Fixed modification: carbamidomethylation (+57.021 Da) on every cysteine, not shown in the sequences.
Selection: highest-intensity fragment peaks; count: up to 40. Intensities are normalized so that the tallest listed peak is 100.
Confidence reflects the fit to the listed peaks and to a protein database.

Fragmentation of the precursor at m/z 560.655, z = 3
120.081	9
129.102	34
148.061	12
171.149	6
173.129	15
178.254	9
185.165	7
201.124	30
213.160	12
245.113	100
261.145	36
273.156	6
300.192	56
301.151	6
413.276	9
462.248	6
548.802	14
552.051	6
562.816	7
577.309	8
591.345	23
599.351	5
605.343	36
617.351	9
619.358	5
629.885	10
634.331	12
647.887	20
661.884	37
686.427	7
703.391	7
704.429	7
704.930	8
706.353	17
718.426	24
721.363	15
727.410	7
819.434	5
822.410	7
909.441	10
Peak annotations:
y1: 148.061
a2: 171.149
y2: 245.113
b9^2: 548.802
b10^2: 605.343
b11^2: 661.884
b12^2: 718.426
Proposed sequence: VVKTHLRDM(+15.99)IILPE - high
PTMs: oxidation on M9 | Theoretical neutral mass: 1678.9440 Da | Share of listed intensity explained: 35% | Backbone bonds with an ion: 5 of 13 | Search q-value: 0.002 | Species: Homo sapiens | Neutral mass: 1678.943 Da

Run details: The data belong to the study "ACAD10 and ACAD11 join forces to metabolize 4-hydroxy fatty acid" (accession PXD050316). Sample source (organism): Homo sapiens. Sample details: material: cell lysate affinity pull-down; extract: anti-HA pull-down. Protein digestion was performed with Glu-C. Peptides were fragmented with HCD and the spectra were recorded on Orbitrap Fusion Lumos.